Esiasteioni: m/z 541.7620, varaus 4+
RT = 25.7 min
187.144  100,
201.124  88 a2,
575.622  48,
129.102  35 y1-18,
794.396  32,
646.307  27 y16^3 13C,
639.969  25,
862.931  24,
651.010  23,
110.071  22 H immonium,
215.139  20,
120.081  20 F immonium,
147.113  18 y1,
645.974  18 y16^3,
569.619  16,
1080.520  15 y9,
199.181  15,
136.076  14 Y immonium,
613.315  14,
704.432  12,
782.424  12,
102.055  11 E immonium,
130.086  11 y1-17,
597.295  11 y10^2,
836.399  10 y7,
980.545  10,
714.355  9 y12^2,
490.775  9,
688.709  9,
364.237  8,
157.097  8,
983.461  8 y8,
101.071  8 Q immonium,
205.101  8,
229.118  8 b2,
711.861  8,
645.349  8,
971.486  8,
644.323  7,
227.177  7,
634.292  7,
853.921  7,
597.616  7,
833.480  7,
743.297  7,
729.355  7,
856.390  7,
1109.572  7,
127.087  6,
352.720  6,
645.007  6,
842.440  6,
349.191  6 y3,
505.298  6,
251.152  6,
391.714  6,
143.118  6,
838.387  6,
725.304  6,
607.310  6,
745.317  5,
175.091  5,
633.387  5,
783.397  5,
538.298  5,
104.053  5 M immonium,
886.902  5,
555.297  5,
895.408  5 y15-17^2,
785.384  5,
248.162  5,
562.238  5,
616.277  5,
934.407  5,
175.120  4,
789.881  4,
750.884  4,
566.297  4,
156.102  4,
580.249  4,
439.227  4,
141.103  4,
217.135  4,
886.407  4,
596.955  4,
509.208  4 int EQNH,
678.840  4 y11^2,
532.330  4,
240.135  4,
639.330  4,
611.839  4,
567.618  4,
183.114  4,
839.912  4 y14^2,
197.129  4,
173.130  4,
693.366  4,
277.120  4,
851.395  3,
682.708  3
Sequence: DIEQNHAYLPFSERDMAK - 99%
Theoretical neutral mass: 2163.0055 Da; Matched intensity: 34%; Bonds covered: 10 of 17; Stretches of unproven order: D1-I2, E3-Q4, N5-H6, S12-D15, M16-A17
Probably co-isolated: TLLIHSDYLEFEAKEKTK (4+, m/z 542.04): 215.139 (b2), 248.162 (y2), 505.298 (y4), 704.432 (y6), 833.480 (y7), 980.545 (y8)

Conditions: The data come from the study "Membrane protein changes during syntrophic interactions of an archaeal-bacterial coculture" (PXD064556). Organisms in this study: Nitratidesulfovibrio vulgaris str. Hildenborough and Methanococcus maripaludis S2. The sample: treatment: monoculture; material: whole cells; medium: CCMA medium, anaerobic, 37 °C; time: stationary phase. Cleavage enzyme: trypsin. Recorded with HCD fragmentation (instrument: Orbitrap Exploris 480).